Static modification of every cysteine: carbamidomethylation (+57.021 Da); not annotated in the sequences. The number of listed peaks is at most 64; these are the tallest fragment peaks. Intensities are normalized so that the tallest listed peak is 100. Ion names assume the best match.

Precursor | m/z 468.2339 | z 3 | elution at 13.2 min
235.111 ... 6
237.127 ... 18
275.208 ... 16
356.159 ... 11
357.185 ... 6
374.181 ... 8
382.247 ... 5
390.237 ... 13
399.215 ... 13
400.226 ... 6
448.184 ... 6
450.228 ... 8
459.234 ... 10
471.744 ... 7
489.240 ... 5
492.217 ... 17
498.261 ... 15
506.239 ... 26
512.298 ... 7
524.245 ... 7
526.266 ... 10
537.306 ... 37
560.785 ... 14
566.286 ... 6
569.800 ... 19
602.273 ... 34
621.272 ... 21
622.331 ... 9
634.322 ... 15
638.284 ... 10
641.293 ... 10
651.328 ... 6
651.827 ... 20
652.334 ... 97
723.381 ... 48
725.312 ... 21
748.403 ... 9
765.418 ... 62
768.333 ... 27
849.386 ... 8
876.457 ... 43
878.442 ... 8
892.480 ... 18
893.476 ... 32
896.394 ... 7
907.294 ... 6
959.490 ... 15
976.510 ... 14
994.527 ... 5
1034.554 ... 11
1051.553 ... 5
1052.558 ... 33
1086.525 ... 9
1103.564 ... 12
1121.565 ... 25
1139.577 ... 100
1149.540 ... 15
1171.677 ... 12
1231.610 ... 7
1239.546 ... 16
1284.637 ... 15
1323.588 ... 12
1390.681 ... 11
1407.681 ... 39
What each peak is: 275.21 = y_2 +KK, 390.24 = y_3 +D, 537.31 = y_4 +F, 652.33 = y_5 +D, 765.42 = y_6 +I, 893.48 = y_7 +Q, 994.53 = y_8 +T, 1051.55 = y_9 +G, 569.80 = y_10^2+ +S, 651.33 = y_11^2+ +Y, 638.28 = b_6, 634.32 = y_5-H2O, 748.40 = y_6-NH3, 876.46 = y_7-NH3, 976.51 = y_8-H2O, 1121.57 = y_10-NH3, 560.79 = y_10-H2O^2+, 1284.64 = y_11-NH3, 492.22 = b_5-H2O, 1239.55 = b_11-NH3, 237.13 = a_2
Sequence: TYSGTQIDFDKK (prob. 99%)
Precursor error: +1.6 ppm
Intensity explained: 42%
Observed mass: 1401.680 Da
Residues whose order the peaks leave open: none

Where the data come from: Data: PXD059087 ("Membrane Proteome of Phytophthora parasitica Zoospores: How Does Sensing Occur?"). Derived from Phytophthora nicotianae. Sample conditions: material: zoospore flagella membrane fraction; time: zoospore stage; medium: V8 liquid medium, then 2% water agar for 7 days, zoospores released in water; extract: membrane-enriched (Mem-PER), SDS-PAGE gel band in-gel tryptic digest. The proteins had been digested by trypsin. Run on timsTOF Pro.